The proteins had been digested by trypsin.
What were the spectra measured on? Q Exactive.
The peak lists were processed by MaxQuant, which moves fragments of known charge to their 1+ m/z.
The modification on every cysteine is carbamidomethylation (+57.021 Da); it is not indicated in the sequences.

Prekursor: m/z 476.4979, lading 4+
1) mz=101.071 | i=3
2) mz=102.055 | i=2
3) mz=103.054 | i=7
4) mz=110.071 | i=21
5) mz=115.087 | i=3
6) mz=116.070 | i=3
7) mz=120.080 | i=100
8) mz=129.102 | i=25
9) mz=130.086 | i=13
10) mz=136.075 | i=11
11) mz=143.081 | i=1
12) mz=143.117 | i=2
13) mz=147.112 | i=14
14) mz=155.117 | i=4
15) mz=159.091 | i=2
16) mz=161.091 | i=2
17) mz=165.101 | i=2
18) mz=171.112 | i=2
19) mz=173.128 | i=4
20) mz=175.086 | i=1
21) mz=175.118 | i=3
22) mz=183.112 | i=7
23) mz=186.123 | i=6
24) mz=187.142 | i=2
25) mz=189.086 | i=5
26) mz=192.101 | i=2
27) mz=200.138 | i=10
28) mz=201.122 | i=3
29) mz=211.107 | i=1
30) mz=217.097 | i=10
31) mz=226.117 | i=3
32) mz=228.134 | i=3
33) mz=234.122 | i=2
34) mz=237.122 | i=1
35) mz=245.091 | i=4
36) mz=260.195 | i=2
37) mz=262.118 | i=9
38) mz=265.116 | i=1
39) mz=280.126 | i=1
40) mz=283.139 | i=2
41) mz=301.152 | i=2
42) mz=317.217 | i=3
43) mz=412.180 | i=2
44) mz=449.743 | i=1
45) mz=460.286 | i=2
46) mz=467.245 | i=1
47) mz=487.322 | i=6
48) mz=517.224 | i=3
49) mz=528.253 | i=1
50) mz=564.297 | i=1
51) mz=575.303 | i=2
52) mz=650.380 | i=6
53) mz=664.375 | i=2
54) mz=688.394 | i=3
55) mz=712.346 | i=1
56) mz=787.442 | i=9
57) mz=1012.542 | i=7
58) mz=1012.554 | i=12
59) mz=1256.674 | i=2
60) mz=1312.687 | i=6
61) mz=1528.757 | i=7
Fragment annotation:
147.112	y1
260.195	y2
317.217	y3
487.322	y5
650.380	y6
787.442	y7
1012.554	y9
564.297	y10^2
1312.687	y12
1528.757	y14
262.118	b2
129.102	y1-H2O
130.086	y1-NH3
449.743	y8-NH3^2
245.091	b2-NH3
234.122	a2
143.117	internal GI-CO
171.112	internal GI
173.128	internal LS-CO
183.112	internal LS-H2O
186.123	internal GK
200.138	internal NL-CO
201.122	internal LS
226.117	internal PQ
228.134	internal NL
101.071	immonium Q
102.055	immonium E
110.071	immonium H
120.080	immonium F
136.075	immonium Y
First choice: FNLSEGKDPQHYGIGLK, very high
Theoretical neutral mass: 1901.9636 Da
Precursor mass error: -0.6 ppm
Bonds covered: 11 of 16